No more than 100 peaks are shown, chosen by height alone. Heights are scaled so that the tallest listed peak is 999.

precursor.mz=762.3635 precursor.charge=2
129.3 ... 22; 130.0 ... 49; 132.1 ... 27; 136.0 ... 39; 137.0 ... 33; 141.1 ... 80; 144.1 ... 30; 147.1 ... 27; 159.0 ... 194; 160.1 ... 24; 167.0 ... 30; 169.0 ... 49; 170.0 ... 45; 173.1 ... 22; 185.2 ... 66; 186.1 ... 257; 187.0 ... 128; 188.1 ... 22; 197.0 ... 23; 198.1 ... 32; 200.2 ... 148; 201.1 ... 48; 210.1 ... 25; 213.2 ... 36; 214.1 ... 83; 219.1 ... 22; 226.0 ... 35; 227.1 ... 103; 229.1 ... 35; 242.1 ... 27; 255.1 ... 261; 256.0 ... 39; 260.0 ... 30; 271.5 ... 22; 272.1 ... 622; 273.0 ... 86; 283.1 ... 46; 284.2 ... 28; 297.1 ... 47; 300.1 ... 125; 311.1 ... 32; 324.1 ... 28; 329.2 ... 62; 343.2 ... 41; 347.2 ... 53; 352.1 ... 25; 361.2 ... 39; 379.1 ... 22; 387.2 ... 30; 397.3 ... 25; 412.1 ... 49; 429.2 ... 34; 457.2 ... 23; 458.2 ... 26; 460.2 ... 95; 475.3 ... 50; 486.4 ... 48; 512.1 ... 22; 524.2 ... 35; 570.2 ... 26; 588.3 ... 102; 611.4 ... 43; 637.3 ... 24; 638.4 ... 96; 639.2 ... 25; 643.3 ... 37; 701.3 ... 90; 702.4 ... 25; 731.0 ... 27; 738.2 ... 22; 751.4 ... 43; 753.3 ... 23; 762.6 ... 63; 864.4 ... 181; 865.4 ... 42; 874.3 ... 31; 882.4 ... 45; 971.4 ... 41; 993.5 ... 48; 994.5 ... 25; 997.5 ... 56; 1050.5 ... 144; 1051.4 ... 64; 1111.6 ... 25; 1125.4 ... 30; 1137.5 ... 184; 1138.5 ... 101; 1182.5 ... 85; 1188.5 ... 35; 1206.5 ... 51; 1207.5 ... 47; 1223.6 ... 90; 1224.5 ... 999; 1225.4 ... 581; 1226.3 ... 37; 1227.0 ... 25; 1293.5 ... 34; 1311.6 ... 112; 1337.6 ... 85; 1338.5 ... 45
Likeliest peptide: WISSGEYIQMSGR[+10.0083] [very high]
PTMs: a heavy SILAC label on R13
Error: +0.7 ppm
Matched intensity: 52%
Source protein: Exosome RNA helicase MTR4 (MTREX, P42285)
Species: Homo sapiens
Precursor neutral mass: 1522.712 Da
Stretches of unproven order: none
Peak annotations: 185.2 -> y1 | 242.1 -> y2 | 329.2 -> y3 | 460.2 -> y4 | 588.3 -> y5 | 701.3 -> y6 | 864.4 -> y7 | 993.5 -> y8 | 1050.5 -> y9 | 1137.5 -> y10 | 1224.5 -> y11 | 1337.6 -> y12 | 300.1 -> b2 | 387.2 -> b3 | 311.1 -> y3-H2O | 570.2 -> y5-H2O | 1206.5 -> y11-H2O | 272.1 -> a2 | 1311.6 -> a12 | 136.0 -> Y immonium | 702.4 -> y6 iso1 | 865.4 -> y7 iso1 | 994.5 -> y8 iso1 | 1051.4 -> y9 iso1 | 1138.5 -> y10 iso1 | 1225.4 -> y11 iso1 | 1338.5 -> y12 iso1

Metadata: The sample was obtained from Homo sapiens. Measurements were performed with Orbitrap Fusion as the instrument. The fragment scans are low resolution (about ±0.5 m/z).